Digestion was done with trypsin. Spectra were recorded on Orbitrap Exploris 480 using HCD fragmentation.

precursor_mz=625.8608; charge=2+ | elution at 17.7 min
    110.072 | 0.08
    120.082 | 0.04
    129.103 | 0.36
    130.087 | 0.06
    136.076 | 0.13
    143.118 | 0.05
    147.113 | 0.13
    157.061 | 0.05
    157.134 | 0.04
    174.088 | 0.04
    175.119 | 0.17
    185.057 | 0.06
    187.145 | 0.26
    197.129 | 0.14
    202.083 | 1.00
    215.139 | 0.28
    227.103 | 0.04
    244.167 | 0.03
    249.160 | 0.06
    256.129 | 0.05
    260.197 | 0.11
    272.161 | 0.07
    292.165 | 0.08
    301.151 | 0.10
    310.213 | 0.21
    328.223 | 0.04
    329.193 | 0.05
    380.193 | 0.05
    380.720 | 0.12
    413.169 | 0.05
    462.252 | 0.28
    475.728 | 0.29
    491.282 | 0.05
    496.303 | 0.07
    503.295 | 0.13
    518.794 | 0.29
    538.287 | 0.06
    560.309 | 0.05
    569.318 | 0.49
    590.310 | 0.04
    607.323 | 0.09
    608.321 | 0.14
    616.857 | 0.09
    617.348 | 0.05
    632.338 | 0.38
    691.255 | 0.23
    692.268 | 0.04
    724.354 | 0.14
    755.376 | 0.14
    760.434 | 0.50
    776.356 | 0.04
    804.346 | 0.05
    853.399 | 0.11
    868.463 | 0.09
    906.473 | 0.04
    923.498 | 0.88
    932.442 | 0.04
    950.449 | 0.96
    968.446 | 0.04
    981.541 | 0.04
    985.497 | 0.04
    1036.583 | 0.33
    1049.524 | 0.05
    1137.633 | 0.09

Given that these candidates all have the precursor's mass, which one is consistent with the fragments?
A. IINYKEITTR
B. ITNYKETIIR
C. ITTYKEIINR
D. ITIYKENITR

Option D. The b and y ions that match come to 3 for A, 6 for B, 6 for C and 13 for D.

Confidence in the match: high, 99%
Marked peaks: y1 175.119, y4 503.295, y5 632.338, y6 760.434, y6++ 380.720, y7 923.498, y7++ 462.252, y8 1036.583, y8++ 518.794, y9 1137.633, y9++ 569.318, b2 215.139, b3 328.223, y7-NH3 906.473, y9-H2O++ 560.309, b2-H2O 197.129, b3-H2O 310.213, a2 187.145, p-H2O++ 616.857, p-NH3++ 617.348, YK internal 292.165, Y immonium 136.076
Another precursor seems to contribute: SNVPEGEYDIK [z=2] - y1 147.113, b2 202.083, y2 260.197, b3 301.151, y4 538.287, y6 724.354, y7 853.399, y8 950.449, y9 1049.524